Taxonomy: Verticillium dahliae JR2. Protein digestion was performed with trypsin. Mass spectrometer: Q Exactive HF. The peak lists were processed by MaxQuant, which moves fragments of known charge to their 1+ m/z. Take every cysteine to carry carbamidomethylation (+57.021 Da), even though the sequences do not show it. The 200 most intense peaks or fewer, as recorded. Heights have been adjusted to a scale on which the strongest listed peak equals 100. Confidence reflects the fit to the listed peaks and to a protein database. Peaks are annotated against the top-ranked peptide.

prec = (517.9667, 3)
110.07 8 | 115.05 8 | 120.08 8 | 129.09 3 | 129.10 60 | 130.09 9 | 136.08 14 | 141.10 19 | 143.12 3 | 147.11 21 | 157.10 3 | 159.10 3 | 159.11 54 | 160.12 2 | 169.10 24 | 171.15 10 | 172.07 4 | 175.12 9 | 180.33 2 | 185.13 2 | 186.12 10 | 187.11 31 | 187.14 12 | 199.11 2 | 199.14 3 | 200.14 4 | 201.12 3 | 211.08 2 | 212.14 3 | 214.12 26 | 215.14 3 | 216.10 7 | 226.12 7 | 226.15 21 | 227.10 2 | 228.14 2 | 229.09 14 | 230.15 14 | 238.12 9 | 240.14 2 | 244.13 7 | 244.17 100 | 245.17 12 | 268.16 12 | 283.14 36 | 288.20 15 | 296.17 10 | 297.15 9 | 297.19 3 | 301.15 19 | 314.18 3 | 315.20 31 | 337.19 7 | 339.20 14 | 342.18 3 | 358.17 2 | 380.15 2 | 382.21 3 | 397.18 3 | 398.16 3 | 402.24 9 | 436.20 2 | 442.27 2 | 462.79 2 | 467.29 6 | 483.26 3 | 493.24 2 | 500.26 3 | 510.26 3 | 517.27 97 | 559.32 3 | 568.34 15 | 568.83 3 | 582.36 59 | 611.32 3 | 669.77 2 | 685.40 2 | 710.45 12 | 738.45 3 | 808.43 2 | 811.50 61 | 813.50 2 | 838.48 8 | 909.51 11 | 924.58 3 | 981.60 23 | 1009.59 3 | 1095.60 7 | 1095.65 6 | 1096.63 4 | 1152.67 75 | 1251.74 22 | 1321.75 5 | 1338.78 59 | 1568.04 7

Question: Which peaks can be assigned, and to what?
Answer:
  147.11 y1 +K
  244.17 y2 +P
  315.20 y3 +A
  582.36 y6 +PAV
  710.45 y7 +K
  811.50 y8 +T
  981.60 y10 +GI
  1095.65 y11 +N
  1152.67 y12 +G
  1251.74 y13 +V
  1338.78 y14 +S
  115.05 b2 +GG
  214.12 b3 +V
  301.15 b4 +S
  129.10 y1-18
  130.09 y1-17
  226.15 y2-18
  297.19 y3-18
  1321.75 y14-17
  283.14 b4-18
  382.21 b5-18
  186.12 a3
  141.10 int PA-28
  157.10 int GV
  159.11 int VS-28
  169.10 int PA
  172.07 int GN
  187.11 int VS
  187.14 int IT-28
  212.14 int TK-18
  215.14 int IT
  226.12 int GVS-18
  229.09 int GNG
  230.15 int TK
  244.13 int GVS
  268.16 int PAV
  339.20 int PAVA
  342.18 int GNGI
  358.17 int SVGN
  160.12 int VS-28 13C
  245.17 y2 13C

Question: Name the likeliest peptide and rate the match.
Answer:
  GGVSVGNGITKPAVAPK, confident, 99%